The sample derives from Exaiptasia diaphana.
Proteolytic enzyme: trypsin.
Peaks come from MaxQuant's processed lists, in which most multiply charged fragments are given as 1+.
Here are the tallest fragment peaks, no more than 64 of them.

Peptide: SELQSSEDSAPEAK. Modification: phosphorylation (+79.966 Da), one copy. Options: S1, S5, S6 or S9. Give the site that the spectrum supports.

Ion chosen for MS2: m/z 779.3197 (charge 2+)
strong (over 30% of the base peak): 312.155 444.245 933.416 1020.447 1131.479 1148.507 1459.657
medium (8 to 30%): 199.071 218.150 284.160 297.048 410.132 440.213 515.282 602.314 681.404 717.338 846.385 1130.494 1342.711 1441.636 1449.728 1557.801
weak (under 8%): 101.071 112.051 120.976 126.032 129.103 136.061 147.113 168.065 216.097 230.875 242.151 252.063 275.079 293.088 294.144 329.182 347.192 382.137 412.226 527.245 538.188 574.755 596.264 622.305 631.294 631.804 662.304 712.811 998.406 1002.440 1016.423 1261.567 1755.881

A fit to b3 at 410.132, y10 at 1020.447 and y11 at 1148.507 is obtained with S1 and not with S5. The ion evidence from y9 at 933.416, y10 at 1020.447 and y11 at 1148.507 matches a modified S1 and not a modification on S6. Fits S1, not S9: y9 at 933.416, y10 at 1020.447 and y11 at 1148.507. The answer is S1, corresponding to S(+79.97)ELQSSEDSAPEAK.

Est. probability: 99%
Interpreted peaks: {"y10": 1020.447, "y11": 1148.507, "b3-H3PO4": 312.155, "y4": 444.245, "y9": 933.416, "y11-NH3": 1131.479, "b4-H3PO4": 440.213, "y11-H2O": 1130.494, "b3": 410.132, "b2": 297.048, "y2": 218.150, "b2-H3PO4": 199.071, "y6": 602.314, "y7": 717.338, "y8": 846.385, "y5": 515.282, "y3-H2O": 329.182, "int(LQ)": 242.151, "b5-H3PO4": 527.245, "a3": 382.137, "y11++": 574.755, "b4": 538.188, "y12++": 631.294, "y10-H2O": 1002.440, "b10-H3PO4": 1016.423, "y3": 347.192, "y1": 147.113, "y12++ 13C": 631.804, "int(QS)": 216.097, "y1-H2O": 129.103, "imm. Q": 101.071}